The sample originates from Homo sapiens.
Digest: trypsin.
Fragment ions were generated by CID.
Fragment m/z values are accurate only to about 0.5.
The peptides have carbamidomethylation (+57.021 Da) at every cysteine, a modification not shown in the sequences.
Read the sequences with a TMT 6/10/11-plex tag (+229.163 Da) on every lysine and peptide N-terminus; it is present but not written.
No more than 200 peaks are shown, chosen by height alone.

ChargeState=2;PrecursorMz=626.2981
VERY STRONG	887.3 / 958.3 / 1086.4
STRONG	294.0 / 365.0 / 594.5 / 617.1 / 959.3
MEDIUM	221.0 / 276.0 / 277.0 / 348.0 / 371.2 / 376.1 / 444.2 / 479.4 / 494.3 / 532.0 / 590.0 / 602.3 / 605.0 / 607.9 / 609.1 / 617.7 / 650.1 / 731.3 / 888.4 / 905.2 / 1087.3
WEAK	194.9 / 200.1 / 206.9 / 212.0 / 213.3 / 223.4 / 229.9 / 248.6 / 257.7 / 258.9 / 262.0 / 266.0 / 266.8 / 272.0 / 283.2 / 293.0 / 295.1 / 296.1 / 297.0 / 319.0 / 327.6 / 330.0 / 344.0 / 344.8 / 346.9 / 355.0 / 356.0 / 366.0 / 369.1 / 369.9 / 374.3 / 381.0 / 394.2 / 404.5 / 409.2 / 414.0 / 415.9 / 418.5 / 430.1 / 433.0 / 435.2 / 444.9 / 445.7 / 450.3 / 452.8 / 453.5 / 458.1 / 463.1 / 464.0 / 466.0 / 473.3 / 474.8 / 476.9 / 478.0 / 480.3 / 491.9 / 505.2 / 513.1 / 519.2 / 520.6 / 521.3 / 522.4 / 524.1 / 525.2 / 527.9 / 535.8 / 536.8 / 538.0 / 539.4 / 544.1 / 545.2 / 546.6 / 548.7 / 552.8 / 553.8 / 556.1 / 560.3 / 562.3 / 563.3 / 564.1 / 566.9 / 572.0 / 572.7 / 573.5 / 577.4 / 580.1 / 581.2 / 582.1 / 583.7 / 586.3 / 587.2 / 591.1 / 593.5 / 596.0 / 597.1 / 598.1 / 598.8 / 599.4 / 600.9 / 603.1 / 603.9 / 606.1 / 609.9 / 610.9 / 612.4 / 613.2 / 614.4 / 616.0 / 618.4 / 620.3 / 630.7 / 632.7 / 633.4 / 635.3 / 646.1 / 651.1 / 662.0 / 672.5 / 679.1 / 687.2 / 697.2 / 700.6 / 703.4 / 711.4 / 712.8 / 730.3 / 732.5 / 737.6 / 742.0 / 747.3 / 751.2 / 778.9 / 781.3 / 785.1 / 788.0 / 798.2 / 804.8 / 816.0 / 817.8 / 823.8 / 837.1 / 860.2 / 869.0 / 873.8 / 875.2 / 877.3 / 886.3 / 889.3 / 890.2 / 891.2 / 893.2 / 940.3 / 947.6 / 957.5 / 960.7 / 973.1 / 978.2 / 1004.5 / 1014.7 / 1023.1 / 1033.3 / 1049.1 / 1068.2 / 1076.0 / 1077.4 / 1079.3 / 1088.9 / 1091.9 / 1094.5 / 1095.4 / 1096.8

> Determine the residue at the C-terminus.
Methionine, written M.

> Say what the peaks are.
{"276.0": "y2-H2O", "277.0": "y2-NH3", "294.0": "y2", "348.0": "y3-NH3", "365.0": "y3", "366.0": "y3 iso1", "464.0": "y4", "473.3": "b2", "602.3": "b3", "603.1": "b3 iso1", "617.1": "prec-H2O^2", "650.1": "y6", "651.1": "y6 iso1", "731.3": "b4", "887.3": "b6", "888.4": "b6 iso1", "958.3": "b7", "959.3": "b7 iso1", "1086.4": "b8", "1087.3": "b8 iso1"}

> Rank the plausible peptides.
{"GWEEGVAQM[Oxidation]": "99%"}

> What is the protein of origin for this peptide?
Peptidyl-prolyl cis-trans isomerase FKBP1A (FKBP1A, P62942), residues 59 to 67.